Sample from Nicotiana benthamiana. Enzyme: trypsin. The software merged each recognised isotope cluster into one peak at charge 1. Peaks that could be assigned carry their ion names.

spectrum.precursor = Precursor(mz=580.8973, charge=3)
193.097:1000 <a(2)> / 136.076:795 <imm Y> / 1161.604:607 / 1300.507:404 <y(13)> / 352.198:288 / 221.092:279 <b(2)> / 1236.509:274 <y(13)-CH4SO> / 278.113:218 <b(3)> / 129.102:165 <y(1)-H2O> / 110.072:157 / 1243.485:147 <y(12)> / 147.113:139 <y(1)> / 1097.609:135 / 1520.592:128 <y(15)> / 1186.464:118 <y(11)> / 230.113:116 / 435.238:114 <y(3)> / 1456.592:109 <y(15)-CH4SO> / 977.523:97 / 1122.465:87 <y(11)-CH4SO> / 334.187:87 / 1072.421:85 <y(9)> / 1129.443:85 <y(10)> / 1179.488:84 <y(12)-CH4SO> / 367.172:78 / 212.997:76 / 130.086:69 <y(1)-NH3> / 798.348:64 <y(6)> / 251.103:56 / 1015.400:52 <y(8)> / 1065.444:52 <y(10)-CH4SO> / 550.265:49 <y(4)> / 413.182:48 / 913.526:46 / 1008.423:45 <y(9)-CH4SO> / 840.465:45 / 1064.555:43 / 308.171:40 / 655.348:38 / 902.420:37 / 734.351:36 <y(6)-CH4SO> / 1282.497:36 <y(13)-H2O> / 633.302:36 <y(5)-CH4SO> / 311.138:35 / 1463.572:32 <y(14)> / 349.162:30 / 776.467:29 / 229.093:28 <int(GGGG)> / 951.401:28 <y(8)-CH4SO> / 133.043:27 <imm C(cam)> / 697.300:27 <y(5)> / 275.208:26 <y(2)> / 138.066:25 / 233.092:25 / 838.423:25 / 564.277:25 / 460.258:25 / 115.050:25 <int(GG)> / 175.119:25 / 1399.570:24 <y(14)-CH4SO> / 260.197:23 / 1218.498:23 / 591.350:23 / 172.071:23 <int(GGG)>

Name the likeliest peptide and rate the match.
GYGYGGGGGGC[Carbamidomethyl]TM[Oxidation]DC[Carbamidomethyl]KK 0.99

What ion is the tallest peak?
Peak at m/z 193.097, assigned a(2): the first 2 residues (GY), charge 1+, minus CO.